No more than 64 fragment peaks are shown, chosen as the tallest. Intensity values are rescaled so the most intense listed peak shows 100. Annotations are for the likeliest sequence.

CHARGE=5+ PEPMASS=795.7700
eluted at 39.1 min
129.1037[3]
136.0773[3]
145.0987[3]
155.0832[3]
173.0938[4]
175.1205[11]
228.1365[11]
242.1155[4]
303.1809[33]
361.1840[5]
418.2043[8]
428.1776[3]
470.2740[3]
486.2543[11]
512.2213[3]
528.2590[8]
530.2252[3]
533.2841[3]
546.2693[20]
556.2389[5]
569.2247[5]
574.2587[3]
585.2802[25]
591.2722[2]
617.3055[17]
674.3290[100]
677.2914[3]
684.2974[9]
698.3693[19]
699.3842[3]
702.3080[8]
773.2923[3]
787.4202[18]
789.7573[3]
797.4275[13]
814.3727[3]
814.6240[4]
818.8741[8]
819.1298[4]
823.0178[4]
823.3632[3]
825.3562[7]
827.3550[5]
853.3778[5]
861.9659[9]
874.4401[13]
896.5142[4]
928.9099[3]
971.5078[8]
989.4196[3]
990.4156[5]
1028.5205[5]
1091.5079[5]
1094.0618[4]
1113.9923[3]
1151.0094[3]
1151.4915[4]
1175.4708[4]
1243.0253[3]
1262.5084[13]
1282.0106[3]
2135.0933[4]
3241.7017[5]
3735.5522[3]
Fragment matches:
y1: 175.12
y2: 303.18
y3: 418.20
y4: 546.27
y5: 617.31
y6: 674.33
y7: 787.42
y8: 874.44
y9: 971.51
y9^2: 486.25
y10: 1028.52
y4-H2O: 528.26
y22-NH3^2: 1113.99
b5-NH3^2: 242.12
internal AT-CO: 145.10
internal GP: 155.08
internal AT: 173.09
Peptide call: (+42.01)-KNAGSRSSSRENRATSGEGAQPC(+57.02)QGTDDGPSLGAQDQR
Reliability: 90%
Elemental formula: C153H252N58O65S
Theoretical neutral mass: 3973.7917 Da
Share of listed intensity explained: 52%
Protein match: Ciliary microtubule inner protein 4 (CIMIP4, O43247)
Protein positions: 94-131
Species: Homo sapiens

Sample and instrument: Taxonomy: Homo sapiens. The method of fragmentation was HCD.